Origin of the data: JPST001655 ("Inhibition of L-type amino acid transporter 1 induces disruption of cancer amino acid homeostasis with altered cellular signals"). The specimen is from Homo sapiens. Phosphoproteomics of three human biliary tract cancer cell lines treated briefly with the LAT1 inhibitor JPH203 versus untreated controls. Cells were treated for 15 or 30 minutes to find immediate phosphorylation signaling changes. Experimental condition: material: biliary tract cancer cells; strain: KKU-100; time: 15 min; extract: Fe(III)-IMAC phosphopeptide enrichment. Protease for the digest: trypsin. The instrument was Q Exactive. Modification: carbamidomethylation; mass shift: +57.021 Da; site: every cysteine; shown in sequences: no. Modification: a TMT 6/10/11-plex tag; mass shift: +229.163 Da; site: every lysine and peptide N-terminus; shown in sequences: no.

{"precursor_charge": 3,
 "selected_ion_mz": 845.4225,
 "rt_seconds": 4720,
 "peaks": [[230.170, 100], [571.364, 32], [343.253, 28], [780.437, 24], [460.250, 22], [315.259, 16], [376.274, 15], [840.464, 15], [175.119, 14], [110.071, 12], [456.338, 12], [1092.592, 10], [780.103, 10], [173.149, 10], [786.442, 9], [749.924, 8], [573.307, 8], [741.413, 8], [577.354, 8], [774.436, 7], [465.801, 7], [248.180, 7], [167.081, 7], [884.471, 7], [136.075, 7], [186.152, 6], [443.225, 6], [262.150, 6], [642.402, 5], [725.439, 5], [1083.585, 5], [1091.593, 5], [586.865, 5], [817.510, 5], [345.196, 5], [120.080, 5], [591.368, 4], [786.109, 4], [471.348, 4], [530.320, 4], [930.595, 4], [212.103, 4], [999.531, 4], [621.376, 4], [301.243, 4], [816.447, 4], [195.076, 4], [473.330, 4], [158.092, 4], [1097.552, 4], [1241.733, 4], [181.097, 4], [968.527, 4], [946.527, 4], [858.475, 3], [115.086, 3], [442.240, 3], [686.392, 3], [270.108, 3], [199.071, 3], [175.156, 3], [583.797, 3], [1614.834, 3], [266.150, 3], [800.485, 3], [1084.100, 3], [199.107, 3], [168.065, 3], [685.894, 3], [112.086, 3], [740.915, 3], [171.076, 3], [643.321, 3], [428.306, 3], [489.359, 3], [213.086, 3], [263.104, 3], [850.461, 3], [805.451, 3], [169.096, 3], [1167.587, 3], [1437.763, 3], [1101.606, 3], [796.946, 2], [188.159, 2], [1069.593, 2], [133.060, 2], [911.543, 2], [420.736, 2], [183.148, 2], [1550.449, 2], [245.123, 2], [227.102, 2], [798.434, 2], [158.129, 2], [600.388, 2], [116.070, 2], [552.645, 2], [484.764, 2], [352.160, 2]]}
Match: ILDAT[Phospho]DQES[Phospho]LELKPTSR - secure
Modifications: phosphorylation on T5 and phosphorylation on S9; Calculated monoisotopic mass: 2533.2484 Da; Precursor error: -1.1 ppm; Bond coverage: 11 of 16; Neutral mass: 2533.246 Da; Residues whose order the peaks leave open: T5-S9, P14-T15
Fragment annotation: 230.170 tag ion, 571.364 b3, 343.253 b1, 460.250 y4, 315.259 a1, 840.464 b6-H3PO4, 175.119 y1, 456.338 b2, 749.924 y11-H3PO4++, 465.801 y6++, 443.225 y4-NH3, 262.150 y2, 642.402 b4, 725.439 b5-H3PO4, 586.865 y8++, 817.510 y5, 530.320 y7++, 930.595 y6, 621.376 y9-H3PO4++, 158.092 y1-NH3, 1241.733 y9-H3PO4, 968.527 b7-H3PO4, 442.240 y4-H2O, 686.392 y10-H3PO4++ M+1, 800.485 y5-NH3, 685.894 y10-H3PO4++, 112.086 immonium R-NH3, 245.123 y2-NH3, 600.388 int. ELK